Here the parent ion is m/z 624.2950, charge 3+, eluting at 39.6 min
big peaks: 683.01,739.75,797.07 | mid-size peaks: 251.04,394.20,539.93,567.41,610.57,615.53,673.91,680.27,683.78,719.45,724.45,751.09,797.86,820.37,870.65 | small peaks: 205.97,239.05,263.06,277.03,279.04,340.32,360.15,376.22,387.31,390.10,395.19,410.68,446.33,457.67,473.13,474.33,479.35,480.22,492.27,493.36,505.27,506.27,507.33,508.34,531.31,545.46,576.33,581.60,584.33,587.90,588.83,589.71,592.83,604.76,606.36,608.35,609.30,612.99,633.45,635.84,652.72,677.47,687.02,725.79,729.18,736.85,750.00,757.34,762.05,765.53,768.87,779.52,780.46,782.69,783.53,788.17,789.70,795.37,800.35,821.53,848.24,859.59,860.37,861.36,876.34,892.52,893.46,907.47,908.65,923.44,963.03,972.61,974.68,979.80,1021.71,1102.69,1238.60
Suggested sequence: MFDLN(+0.98)GDGKLGLSEMSR (85%); or anything else (15%)
Modifications: deamidation on N5 | Chemical formula: C78H127N21O28S2 | Mass error: +1.6 ppm | Matched intensity: 43% | Cleavages seen: 5 of 16 | Protein match: Calretinin (Calb2, P47728) | Species: Rattus norvegicus | Precursor neutral mass: 1869.863 Da | Order not shown by the fragments: N5-L10, G11-R17
What each peak is: 779.52: y7, 683.01: y13++, 797.07: y15++, 870.65: y16++, 394.20: b3, 507.33: b4, 673.91: y13-H2O++, 788.17: y15-H2O++, 251.04: a2, 739.75: b14++ or y14++, 395.19: b3 isotope, 508.34: b4 isotope

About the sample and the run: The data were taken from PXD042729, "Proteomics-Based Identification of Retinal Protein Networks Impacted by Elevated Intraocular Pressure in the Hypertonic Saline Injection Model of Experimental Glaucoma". The sample was prepared from Rattus norvegicus. The digestion used trypsin. The data come from LTQ Orbitrap Velos. Fragment tolerance: 0.5 m/z.